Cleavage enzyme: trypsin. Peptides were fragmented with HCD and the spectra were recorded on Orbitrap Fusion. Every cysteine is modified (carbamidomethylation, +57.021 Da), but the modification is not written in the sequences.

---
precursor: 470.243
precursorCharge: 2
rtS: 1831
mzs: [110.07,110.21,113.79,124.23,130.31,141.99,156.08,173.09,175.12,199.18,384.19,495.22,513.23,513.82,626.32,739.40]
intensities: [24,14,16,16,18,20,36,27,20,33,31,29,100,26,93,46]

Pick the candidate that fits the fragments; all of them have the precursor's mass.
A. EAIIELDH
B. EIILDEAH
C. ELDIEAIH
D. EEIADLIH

A, namely EAIIELDH.

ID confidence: 99%
Marked peaks: 156.08 y1 | 384.19 y3 | 513.23 y4 | 626.32 y5 | 739.40 y6 | 495.22 y4-18 | 173.09 a2 | 110.07 imm(H)